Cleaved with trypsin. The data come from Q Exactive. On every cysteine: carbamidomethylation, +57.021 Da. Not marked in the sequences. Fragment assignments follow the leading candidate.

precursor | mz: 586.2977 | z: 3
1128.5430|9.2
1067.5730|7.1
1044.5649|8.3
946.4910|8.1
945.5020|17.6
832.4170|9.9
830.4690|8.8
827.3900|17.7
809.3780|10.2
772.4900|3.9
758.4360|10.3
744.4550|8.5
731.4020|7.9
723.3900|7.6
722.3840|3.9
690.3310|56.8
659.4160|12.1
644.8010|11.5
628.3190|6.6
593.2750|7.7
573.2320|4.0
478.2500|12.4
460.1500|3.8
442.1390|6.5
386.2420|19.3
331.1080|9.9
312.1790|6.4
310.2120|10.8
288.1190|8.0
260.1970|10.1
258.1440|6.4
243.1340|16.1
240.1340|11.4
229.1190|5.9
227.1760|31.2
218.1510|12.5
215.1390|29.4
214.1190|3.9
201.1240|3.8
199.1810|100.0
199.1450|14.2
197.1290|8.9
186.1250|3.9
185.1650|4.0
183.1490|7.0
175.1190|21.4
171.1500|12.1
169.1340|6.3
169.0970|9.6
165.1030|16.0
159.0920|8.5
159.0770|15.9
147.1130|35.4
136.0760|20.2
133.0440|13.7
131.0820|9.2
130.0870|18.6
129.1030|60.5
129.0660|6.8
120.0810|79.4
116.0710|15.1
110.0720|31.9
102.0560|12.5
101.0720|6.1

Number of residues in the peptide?
Its length is 15 residues.

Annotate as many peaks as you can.
* 147.1130 = y1
* 478.2500 = y4
* 593.2750 = y5
* 690.3310 = y6
* 827.3900 = y7
* 1128.5430 = y10
* 644.8010 = y11++
* 227.1760 = b2
* 129.1030 = y1-H2O
* 130.0870 = y1-NH3
* 258.1440 = y2-H2O
* 809.3780 = y7-H2O
* 199.1810 = a2
* 102.0560 = Imm-E
* 110.0720 = Imm-H
* 133.0440 = Imm-C(cam)

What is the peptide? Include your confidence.
1. LIIECSTIHPDTTEK - 99%

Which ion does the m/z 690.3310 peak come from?
The peak at m/z 690.3310 is y6: the last 6 residues (PDTTEK), charge 1+.

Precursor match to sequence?
The computed m/z is 586.2977; the error is therefore 0.0 ppm.

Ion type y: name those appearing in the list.
y1, y4, y5, y6, y7, y10 and y11.